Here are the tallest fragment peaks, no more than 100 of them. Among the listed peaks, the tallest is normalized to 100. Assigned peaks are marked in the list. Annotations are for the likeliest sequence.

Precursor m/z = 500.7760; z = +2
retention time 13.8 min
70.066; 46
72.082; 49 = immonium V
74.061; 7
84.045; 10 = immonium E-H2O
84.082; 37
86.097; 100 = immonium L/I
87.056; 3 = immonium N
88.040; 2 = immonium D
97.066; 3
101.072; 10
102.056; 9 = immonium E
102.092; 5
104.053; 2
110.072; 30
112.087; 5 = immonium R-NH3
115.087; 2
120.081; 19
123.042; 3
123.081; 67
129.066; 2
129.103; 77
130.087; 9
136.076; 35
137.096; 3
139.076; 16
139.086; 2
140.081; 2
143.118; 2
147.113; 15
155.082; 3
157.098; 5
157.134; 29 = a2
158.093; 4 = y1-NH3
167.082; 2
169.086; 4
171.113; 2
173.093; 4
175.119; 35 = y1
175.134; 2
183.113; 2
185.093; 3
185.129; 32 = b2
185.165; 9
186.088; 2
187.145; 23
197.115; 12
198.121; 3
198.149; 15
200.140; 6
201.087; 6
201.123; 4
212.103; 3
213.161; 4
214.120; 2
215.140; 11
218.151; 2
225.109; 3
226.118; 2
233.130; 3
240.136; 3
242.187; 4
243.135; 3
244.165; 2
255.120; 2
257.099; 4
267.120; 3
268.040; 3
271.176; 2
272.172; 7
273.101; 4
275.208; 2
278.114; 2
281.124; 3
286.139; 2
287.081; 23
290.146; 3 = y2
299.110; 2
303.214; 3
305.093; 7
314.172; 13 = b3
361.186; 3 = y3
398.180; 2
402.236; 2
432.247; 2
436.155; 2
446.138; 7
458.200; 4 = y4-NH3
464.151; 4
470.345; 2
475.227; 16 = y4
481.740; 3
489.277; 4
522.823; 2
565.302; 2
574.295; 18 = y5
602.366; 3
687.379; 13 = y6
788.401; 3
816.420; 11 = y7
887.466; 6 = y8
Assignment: LAEIVNADR
Estimated probability: 99%
Lower-ranked matches: none
Chemical formula: C42H73N13O15 | Precursor error: +2.5 ppm | Share of listed intensity explained: 36% | Bond coverage: 8 of 8 | Source protein: OmpA-like domain-containing protein (NITMOv2_2507, A0A0K2GD97) | Species: Nitrospira moscoviensis | Precursor neutral mass: 999.537 Da | Order taken from the database: none

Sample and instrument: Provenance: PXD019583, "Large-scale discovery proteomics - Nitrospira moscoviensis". Taxonomy: Nitrospira moscoviensis. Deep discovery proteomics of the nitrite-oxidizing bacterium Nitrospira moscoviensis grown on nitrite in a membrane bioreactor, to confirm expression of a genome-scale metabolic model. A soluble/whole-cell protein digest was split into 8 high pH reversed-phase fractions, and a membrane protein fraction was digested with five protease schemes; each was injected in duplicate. Sample details: strain: M-1; genome: NZ_CP011801.1; material: cells; medium: NOB mineral salts medium with nitrite; setting: membrane bioreactor, steady state; extract: membrane protein fraction (DDM solubilised). Protein cleavage by trypsin. The spectra were recorded on Q Exactive.